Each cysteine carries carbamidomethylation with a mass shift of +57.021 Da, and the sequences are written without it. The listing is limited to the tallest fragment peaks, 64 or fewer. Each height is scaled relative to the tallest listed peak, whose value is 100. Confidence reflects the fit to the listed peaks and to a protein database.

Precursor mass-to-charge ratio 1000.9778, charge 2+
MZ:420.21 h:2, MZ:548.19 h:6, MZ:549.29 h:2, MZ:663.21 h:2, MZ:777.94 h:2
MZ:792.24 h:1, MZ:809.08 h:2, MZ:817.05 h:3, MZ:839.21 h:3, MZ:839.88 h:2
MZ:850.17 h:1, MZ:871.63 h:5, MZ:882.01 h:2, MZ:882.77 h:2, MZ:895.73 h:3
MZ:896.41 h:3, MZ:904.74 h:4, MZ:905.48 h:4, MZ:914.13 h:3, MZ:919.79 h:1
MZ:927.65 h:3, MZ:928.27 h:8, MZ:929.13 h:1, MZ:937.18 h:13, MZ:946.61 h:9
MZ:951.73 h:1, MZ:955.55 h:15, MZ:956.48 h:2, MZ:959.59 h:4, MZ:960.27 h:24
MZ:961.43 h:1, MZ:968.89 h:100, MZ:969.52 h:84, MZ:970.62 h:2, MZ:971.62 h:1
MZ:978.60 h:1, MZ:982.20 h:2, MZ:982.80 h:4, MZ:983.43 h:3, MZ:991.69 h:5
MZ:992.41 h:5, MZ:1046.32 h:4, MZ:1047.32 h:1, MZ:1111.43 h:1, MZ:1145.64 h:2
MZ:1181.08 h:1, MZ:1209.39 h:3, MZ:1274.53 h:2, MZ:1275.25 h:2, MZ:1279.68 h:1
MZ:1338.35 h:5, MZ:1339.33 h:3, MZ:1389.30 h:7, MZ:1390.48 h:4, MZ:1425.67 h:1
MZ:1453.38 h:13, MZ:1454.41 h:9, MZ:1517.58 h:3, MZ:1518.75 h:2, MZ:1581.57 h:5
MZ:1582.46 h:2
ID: M[+15.9949]AVEETGRGVYEDKCIK
Probability: 99%
PTMs: oxidation on M1
Neutral mass: 1999.941 Da
Assigned peaks:
y5 663.21
y13 2+ 777.94
y6 792.24
y7-H2O 937.18
y7 955.55
y7 M+1 956.48
b10 1046.32
b10 M+1 1047.32
b11 1209.39
b12 1338.35
b12 M+1 1339.33
b13 1453.38
b13 M+1 1454.41
b14 1581.57
b14 M+1 1582.46

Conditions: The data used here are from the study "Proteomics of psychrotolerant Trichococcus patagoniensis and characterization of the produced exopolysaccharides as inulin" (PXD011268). organism=Trichococcus patagoniensis. Sample details: strain: DSM 18806T; material: cells; treatment: growth at 30 °C; extract: French press lysate, in-gel tryptic digest; fraction: gel slice a. The proteins underwent trypsin digestion. Data were collected with CID fragmentation on LTQ Orbitrap. Fragment masses are of low resolution, good to about 0.5 m/z.